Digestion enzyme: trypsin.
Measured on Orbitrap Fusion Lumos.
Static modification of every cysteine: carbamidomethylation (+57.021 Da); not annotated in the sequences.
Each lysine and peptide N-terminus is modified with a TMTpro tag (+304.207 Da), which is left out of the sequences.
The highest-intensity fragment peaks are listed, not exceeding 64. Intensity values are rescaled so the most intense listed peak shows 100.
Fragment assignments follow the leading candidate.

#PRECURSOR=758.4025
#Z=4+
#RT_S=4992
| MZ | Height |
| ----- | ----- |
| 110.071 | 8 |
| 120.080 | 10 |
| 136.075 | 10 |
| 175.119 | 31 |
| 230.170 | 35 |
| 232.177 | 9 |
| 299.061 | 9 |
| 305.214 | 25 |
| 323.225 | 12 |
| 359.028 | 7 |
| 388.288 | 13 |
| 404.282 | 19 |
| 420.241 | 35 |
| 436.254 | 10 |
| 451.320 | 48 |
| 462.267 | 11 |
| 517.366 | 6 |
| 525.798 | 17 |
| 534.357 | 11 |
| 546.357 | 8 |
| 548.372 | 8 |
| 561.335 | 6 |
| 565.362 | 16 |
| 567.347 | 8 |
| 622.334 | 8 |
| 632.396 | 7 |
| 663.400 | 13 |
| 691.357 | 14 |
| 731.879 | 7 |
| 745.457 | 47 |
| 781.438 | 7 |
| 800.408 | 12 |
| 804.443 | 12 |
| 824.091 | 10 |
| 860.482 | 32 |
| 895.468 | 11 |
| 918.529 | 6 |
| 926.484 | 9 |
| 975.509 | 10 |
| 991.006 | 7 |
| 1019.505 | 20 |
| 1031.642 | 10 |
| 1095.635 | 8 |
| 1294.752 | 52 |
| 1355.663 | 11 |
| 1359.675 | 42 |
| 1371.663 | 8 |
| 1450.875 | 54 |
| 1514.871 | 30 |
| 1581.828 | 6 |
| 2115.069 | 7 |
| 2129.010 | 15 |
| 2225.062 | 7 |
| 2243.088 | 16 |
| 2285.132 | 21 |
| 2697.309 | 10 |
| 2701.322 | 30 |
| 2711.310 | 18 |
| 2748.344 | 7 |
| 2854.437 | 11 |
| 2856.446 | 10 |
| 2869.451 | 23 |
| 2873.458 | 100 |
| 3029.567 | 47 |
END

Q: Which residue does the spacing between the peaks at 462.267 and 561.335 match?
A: Measured gap 99.068 versus residue mass 99.068: a match to valine (V).

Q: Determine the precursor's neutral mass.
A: The m/z less the proton mass (1.00728), all multiplied by 4, is 3029.581 Da.

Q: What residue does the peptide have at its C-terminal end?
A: That is arginine (R).

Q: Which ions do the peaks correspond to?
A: 175.119 y_1; 462.267 y_4; 561.335 y_5; 745.457 y_7; 860.482 y_8; 975.509 y_9; 926.484 y_14^2; 991.006 y_15^2; 2243.088 y_17; 404.282 b_1; 517.366 b_2; 632.396 b_3; 525.798 b_6^2; 800.408 b_15^3; 824.091 b_16^3; 918.529 b_5-17; 120.080 imm(F); 305.214 intact tag

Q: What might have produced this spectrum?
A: VIDRFDEGEEEKDDLAVSSIR
How sure: 99%

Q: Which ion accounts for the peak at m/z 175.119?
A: The ion observed at m/z 175.119 is y_1. It represents the last residue (R), charge 1+.

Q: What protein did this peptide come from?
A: Protein AATF (Aatf, Q9JKX4), residues 36 to 56.

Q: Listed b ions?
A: b1, b2, b3, b6, b15 and b16.

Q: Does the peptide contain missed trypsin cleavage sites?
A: 2; cleavage was missed after R4 and K12.